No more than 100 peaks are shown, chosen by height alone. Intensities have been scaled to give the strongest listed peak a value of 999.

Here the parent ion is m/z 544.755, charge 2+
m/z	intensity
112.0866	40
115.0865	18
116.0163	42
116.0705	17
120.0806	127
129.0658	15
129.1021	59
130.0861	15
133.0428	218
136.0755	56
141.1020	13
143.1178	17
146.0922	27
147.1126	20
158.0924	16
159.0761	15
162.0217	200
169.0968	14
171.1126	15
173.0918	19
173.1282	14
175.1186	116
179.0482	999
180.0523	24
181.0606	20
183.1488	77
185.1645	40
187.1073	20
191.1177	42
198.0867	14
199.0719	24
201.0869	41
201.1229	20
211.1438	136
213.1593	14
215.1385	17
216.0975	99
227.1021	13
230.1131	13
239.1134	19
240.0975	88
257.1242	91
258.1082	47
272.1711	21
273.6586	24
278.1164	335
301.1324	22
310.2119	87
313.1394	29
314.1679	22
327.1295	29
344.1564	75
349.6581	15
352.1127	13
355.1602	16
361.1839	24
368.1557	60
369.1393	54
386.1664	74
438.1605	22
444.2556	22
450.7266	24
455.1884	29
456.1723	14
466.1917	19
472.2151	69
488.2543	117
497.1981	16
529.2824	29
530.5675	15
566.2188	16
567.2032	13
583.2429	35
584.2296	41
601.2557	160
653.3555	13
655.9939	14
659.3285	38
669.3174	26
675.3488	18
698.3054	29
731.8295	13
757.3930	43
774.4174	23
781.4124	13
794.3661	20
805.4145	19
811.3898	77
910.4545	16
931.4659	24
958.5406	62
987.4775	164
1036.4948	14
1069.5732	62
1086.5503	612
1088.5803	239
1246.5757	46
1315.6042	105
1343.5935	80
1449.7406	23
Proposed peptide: SQQQEPLVC[+57.0215]
Assignment confidence: secure, 99%
Also possible: none close
Formula: C44H73N13O17S | Monoisotopic mass: 1087.4968 Da | Matched intensity: 42% | Cleavages seen: 7 of 8 | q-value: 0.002 | From protein: Keratin, type I cuticular Ha3-I (KRT33A, O76009) | Precursor neutral mass: 1087.495 Da | Cleavage: one end was not made by the enzyme
Annotation: y1 179.0482; y2 278.1164; y4 488.2543; b2 216.0975; b3 344.1564; b4 472.2151; b5 601.2557; b6 698.3054; b7 811.3898; b8 910.4545; b2-H2O 198.0867; b2-NH3 199.0719; b3-NH3 327.1295; b4-NH3 455.1884; b5-H2O 583.2429; b5-NH3 584.2296; b7-NH3 794.3661; PLV internal 310.2119; QEP internal 355.1602; QQE-H2O internal 368.1557; QQE internal 386.1664; imm. C(cam) 133.0428; y1 13C 180.0523

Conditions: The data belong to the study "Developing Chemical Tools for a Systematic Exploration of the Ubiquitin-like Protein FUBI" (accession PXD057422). The biological source of the sample is Homo sapiens. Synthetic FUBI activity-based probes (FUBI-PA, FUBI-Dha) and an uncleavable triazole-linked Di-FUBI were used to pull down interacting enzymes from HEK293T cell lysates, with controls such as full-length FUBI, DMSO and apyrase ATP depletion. The sample: strain: HEK293T; material: cell lysate pulldown; extract: neutravidin affinity pulldown. Digest: trypsin. Tandem mass spectra were obtained on Orbitrap Exploris 480. Fragment peaks have been charge-reduced to 1+ wherever their charge could be determined.